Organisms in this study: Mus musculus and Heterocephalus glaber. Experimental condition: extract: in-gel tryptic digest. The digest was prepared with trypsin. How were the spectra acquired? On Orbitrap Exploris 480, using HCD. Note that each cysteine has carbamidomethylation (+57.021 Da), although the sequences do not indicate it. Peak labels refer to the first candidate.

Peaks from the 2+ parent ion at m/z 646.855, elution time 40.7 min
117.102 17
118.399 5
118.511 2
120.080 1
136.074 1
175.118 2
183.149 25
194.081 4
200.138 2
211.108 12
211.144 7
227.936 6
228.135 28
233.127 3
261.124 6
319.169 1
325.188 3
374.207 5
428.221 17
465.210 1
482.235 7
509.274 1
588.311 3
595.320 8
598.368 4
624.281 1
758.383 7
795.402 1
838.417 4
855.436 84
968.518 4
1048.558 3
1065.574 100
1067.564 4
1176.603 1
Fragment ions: y1 (175.118), y3 (319.169), y4 (482.235), y5 (595.320), y6 (758.383), y7 (855.436), y7^2+ (428.221), y8 (968.518), y9 (1065.574), b2 (228.135), b3 (325.188), y4-NH3 (465.210), y7-NH3 (838.417), y10-NH3 (1176.603), y10-H2O^2+ (588.311), b2-NH3 (211.108), a2 (200.138), internal-PI-CO (183.149), internal-PI (211.144), internal-PY-CO (233.127), internal-PY (261.124), internal-IPY (374.207), imm Y (136.074)
Sequence: VQPIPYIYGSR
ID confidence: 99%
Modified residues: none
Formula: C61H93N15O16
Monoisotopic mass: 1291.6925 Da
Bond coverage: 8 of 10
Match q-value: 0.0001
Precursor neutral mass: 1291.695 Da
Order not fixed by the main ion series: V1-Q2, G9-S10